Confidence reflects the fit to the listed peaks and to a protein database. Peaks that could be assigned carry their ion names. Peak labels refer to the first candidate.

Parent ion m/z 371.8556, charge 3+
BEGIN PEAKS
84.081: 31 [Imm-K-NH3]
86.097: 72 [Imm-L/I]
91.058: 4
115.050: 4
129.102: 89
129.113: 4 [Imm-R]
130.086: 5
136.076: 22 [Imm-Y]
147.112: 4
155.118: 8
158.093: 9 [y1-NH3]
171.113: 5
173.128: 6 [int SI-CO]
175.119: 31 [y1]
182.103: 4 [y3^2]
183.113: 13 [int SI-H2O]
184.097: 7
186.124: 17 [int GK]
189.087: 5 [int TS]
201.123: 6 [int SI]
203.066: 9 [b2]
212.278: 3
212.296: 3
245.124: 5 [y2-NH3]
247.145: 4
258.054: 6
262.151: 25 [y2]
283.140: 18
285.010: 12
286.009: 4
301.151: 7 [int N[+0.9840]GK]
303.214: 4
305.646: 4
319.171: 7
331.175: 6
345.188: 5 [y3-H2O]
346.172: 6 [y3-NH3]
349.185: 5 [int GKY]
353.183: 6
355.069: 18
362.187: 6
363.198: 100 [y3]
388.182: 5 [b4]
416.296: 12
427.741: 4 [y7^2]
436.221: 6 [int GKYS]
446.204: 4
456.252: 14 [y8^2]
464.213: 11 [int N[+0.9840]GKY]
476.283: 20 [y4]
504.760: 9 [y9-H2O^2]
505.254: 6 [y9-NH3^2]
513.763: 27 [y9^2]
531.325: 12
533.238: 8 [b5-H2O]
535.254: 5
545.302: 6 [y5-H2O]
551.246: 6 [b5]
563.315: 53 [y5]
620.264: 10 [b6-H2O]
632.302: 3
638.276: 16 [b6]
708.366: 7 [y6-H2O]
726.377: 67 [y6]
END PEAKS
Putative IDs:
1) SN[+0.9840]GKYSITSR (99%)
Molecular formula: C46H76N14O18
Precursor error: -1.1 ppm
Explained intensity: 71%
Protein: Titin (Ttn, A2ASS6)
Organism: Mus musculus
Precursor neutral mass: 1112.545 Da

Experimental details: The sample was sourced from Mus musculus. The digestion used trypsin. Instrument used: Q Exactive HF. Fragmentation used: HCD.